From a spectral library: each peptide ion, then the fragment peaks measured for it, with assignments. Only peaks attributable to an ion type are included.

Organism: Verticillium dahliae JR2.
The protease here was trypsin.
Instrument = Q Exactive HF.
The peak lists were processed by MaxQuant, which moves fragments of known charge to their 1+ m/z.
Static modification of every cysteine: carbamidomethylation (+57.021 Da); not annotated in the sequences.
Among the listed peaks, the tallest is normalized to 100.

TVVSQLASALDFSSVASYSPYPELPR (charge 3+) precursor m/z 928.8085
1552.763 2% = y_14
1378.688 2% = y_12
1279.633 55% = y_11
1262.605 2% = y_11-NH3
1261.628 3% = y_11-H2O
1208.597 62% = y_10
1121.567 36% = y_9
1085.587 15% = b_11
970.552 2% = b_10
958.500 74% = y_8
871.467 100% = y_7
857.473 5% = b_9
839.458 9% = b_9-H2O
774.411 2% = y_6
768.419 7% = b_8-H2O
699.401 8% = b_7
681.391 5% = b_7-H2O
628.363 7% = b_6
611.352 40% = y_5
610.353 5% = b_6-H2O
515.288 3% = b_5
514.294 2% = y_4
497.272 4% = b_5-H2O
428.248 1% = internal VSQL
400.216 2% = internal SQLA
387.185 3% = internal SALD
385.256 8% = y_3
329.183 2% = internal SQL
315.168 4% = internal VSQ
300.193 9% = b_3
300.157 2% = internal ALD
272.173 12% = y_2
263.103 2% = internal DF
261.123 3% = internal PY
255.145 4% = y_2-NH3
251.103 2% = internal SY
235.108 2% = internal FS
233.129 5% = internal PY-CO
227.104 2% = internal PE
223.107 1% = internal SY-CO
216.099 5% = internal SQ
201.124 15% = b_2
Estimated confidence: 99%

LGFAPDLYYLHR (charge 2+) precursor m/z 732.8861
1351.670 3% = y_11
1147.589 10% = y_9
1076.552 100% = y_8
1059.521 5% = y_8-NH3
979.503 14% = y_7
864.473 24% = y_6
751.387 17% = y_5
652.295 1% = internal PDLYY
588.327 12% = y_4
489.232 2% = internal PDLY
425.261 5% = y_3
389.217 2% = b_4
361.223 4% = a_4
326.171 6% = internal PDL
318.181 26% = b_3
312.177 4% = y_2
284.123 2% = internal APD
276.136 5% = internal GFA
219.113 1% = internal FA
213.088 9% = internal PD
205.097 4% = internal GF
191.118 3% = internal FA-CO
185.091 2% = internal PD-CO
177.102 3% = internal GF-CO
175.119 12% = y_1
171.113 5% = b_2
143.118 1% = a_2
136.076 1% = imm Y
120.081 60% = imm F
110.072 1% = imm H
Estimated confidence: 99%